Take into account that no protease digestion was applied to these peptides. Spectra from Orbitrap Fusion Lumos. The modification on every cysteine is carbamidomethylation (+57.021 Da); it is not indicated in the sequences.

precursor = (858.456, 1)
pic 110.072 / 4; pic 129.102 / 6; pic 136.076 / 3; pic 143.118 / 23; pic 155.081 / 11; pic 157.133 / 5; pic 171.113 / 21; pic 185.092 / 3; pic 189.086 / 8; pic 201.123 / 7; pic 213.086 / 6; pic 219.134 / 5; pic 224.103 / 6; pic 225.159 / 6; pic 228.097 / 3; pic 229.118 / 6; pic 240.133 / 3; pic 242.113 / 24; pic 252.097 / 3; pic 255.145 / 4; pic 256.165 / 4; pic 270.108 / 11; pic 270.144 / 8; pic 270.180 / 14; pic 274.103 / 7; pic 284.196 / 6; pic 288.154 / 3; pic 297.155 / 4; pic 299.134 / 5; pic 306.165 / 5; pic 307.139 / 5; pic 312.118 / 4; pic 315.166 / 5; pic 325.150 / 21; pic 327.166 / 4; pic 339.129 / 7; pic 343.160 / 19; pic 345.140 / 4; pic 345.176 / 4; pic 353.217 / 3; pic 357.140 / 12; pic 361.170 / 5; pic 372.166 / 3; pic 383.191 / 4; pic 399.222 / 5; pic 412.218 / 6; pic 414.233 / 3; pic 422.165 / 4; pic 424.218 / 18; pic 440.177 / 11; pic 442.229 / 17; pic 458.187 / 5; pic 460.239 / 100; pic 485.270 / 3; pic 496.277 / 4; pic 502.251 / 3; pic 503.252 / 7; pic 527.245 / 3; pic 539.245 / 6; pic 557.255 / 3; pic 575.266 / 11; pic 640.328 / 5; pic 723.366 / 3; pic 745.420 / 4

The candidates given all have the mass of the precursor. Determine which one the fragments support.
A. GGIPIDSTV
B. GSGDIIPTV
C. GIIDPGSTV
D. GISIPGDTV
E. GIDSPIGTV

(C)
Matches (b and y ions) = 3 for A, 2 for B, 9 for C, 3 for D and 3 for E.

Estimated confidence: 99%
Annotated peaks:
143.118: a2
171.113: b2
201.123: y2-H2O
219.134: y2
224.103: PGS-H2O internal
242.113: PGS internal
270.108: DPG internal
284.196: b3
288.154: y3-H2O
306.165: y3
343.160: PGST internal
345.176: y4-H2O
357.140: DPGS internal
383.191: IDPG internal
399.222: b4
442.229: y5-H2O
460.239: y5
496.277: b5
557.255: y6-H2O
575.266: y6
640.328: b7
723.366: b8-H2O